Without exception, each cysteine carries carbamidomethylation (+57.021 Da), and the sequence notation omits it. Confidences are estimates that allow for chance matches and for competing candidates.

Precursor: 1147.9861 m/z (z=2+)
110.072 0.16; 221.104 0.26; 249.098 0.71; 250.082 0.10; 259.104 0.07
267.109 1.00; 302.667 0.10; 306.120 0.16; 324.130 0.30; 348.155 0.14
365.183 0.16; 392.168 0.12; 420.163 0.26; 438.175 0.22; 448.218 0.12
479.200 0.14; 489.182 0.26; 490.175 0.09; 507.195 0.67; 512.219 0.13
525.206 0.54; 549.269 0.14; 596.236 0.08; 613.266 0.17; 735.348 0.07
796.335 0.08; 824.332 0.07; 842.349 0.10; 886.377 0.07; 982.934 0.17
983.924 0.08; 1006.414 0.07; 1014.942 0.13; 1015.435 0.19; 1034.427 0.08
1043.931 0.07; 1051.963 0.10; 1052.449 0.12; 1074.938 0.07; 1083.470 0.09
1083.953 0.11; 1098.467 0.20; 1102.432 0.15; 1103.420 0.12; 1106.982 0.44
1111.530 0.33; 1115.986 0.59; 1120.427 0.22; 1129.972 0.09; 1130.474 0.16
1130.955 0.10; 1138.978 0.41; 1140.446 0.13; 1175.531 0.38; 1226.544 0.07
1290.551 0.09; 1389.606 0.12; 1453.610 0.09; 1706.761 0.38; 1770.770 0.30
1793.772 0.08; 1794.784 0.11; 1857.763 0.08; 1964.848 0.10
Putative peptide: EHGNSPGYYDGRYWTM(ox)W(diox)K
Match confidence: highly likely, 90%
Competing matches: none
PTMs: oxidation on M16 and dioxidation on W17
Bond coverage: 12 of 17
Protein's organism: Brachypodium distachyon
Neutral mass: 2293.958 Da
Order taken from the database: P6-Y8, G11-W14
Annotated peaks: 110.072 [H immonium] | 249.098 [b2-H2O+] | 259.104 [internal-GNS] | 267.109 [b2+] | 306.120 [b3-H2O+] | 324.130 [b3+] | 348.155 [y2-NH3+] | 365.183 [y2+] | 420.163 [b4-H2O+] | 438.175 [b4+] | 448.218 [y3-CH4SO+] | 507.195 [b5-H2O+] | 512.219 [y3+] | 525.206 [b5+] | 549.269 [y4-CH4SO+] | 596.236 [y4-NH3+] | 613.266 [y4+] | 735.348 [y5-CH4SO+] | 824.332 [b8-H2O+] | 842.349 [b8+] | 982.934 [y16-CH4SO++] | 1006.414 [y16-NH3++] | 1014.942 [y16++] | 1015.435 [y16++ M+1] | 1074.938 [b17++] | 1083.470 [y17++] | 1102.432 [b10-H2O+] | 1103.420 [b10-NH3+] | 1111.530 [y8-CH4SO+] | 1115.986 [parent-CH4SO++] | 1120.427 [b10+] | 1138.978 [parent-H2O++] | 1175.531 [y8+] | 1290.551 [y9+] | 1453.610 [y10+] | 1706.761 [y13-CH4SO+] | 1770.770 [y13+] | 1857.763 [y14+] | 1964.848 [y16-CH4SO+]

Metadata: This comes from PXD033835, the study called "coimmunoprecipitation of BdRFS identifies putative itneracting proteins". The sample was taken from Brachypodium distachyon. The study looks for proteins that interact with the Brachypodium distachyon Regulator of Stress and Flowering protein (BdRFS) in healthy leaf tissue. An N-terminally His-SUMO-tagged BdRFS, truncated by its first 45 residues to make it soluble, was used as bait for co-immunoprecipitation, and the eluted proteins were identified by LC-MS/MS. The sample: material: leaf; health: healthy; extract: co-immunoprecipitation eluate, in-gel trypsin digest. Proteolysis was carried out with trypsin. Fragment spectra were generated by HCD and measured on Q Exactive HF.